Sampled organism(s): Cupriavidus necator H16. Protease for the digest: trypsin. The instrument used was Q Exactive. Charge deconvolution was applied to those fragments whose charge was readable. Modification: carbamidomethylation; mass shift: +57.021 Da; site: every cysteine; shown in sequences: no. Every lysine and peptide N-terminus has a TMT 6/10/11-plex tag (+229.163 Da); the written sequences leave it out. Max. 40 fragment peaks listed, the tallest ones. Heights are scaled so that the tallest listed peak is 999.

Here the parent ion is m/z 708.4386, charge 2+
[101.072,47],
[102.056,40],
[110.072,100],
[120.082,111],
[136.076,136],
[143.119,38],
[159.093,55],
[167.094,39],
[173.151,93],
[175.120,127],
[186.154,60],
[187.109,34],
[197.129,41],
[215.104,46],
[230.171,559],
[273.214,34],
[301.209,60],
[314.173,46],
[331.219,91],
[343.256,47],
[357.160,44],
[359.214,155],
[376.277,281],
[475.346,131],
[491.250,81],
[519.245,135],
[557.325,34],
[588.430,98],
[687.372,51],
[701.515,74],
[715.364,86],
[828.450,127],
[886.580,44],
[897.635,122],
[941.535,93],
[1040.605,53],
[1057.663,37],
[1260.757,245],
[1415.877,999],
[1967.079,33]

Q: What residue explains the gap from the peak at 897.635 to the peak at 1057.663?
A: The interval measures 160.028 and matches cysteine (C) with carbamidomethylation, residue mass 160.031.

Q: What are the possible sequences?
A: ECPVLLVK [confident]

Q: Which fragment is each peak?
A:
102.06: immonium E
230.17: intact tag
331.22: a1
357.16: CPV internal
359.21: b1
376.28: y1
475.35: y2
491.25: a2
519.25: b2
588.43: y3
687.37: a4
701.52: y4
715.36: b4
828.45: b5
897.64: y6
941.54: b6
1040.61: b7
1057.66: y7
1415.88: parent

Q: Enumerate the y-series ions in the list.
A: y1, y2, y3, y4, y6 and y7.

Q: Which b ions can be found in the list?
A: b1, b2, b4, b5, b6 and b7.

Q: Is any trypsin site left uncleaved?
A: No missed sites.

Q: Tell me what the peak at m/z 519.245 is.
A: Identity of m/z 519.245: b2 - the first 2 residues (EC), charge 1+.